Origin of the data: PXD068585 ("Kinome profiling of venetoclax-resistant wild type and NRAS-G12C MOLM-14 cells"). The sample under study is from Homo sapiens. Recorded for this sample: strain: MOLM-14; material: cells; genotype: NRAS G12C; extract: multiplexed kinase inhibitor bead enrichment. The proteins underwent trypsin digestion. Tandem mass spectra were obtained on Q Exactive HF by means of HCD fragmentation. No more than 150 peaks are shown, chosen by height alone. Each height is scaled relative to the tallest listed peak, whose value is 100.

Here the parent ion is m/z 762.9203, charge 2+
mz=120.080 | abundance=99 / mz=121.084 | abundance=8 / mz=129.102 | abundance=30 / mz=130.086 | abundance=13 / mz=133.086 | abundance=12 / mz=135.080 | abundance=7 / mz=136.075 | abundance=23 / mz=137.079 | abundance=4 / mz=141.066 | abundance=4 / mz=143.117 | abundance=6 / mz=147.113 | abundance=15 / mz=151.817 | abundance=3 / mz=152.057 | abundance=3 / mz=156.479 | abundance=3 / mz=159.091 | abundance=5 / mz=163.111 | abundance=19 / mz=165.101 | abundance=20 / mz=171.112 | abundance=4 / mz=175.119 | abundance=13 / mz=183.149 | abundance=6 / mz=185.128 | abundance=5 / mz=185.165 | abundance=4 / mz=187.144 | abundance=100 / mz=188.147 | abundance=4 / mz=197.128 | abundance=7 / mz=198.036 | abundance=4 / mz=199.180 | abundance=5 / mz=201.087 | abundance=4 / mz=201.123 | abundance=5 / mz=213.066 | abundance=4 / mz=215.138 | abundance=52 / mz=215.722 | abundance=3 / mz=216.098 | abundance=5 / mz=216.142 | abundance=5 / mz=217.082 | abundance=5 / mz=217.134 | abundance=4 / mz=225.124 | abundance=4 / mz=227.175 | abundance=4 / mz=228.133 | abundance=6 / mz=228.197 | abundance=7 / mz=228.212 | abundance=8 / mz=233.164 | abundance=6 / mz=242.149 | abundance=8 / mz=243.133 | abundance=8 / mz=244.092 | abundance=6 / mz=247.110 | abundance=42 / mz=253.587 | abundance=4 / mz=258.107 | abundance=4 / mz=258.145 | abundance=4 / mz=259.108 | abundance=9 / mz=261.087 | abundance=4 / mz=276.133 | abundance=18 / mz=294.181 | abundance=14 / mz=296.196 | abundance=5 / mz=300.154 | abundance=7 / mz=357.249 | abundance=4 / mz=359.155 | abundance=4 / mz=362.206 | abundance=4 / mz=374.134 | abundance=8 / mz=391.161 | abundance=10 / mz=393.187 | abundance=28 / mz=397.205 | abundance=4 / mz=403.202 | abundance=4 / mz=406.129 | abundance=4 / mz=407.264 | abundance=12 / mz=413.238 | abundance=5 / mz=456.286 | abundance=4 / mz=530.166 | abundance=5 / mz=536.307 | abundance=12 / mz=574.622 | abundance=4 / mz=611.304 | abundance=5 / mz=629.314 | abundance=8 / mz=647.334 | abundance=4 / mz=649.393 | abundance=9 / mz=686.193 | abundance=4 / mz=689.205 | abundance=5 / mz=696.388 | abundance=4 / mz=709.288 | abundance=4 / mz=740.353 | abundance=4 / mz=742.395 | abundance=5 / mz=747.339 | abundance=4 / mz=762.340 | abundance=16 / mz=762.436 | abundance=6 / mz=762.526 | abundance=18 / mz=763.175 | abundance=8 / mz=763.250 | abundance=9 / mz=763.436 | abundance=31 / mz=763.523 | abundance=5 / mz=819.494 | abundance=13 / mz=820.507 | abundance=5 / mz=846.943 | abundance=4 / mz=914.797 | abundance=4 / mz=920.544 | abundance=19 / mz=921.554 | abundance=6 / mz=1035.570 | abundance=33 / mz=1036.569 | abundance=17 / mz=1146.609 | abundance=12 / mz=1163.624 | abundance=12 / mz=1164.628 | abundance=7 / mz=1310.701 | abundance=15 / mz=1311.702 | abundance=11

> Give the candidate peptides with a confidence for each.
TLFQDTGLLEIFK 0.99

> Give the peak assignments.
mz,ion
147.113,y(1) +K
294.181,y(2) +F
407.264,y(3) +I
536.307,y(4) +E
649.393,y(5) +L
819.494,y(7) +GL
920.544,y(8) +T
1035.570,y(9) +D
1163.624,y(10) +Q
1310.701,y(11) +F
215.138,b(2) +TL
362.206,b(3) +F
129.102,y(1)-H2O
130.086,y(1)-NH3
1146.609,y(10)-NH3
647.334,y(11)-NH3(2+)
197.128,b(2)-H2O
187.144,a(2)
143.117,internal GL-CO
171.112,internal GL
199.180,internal LL-CO
216.098,internal QD-CO
217.082,internal DT
225.124,internal LE-H2O
227.175,internal LL
243.133,internal LE
244.092,internal QD
276.133,internal FQ
391.161,internal FQD
413.238,internal GLLE
120.080,imm F
121.084,imm F 13C
188.147,a(2) 13C
216.142,b(2) 13C
921.554,y(8) 13C
1036.569,y(9) 13C
1164.628,y(10) 13C
1311.702,y(11) 13C

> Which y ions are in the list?
y1, y2, y3, y4, y5, y7, y8, y9, y10 and y11.

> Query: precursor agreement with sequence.
By calculation the m/z is 762.9190, which means an error of +1.6 ppm.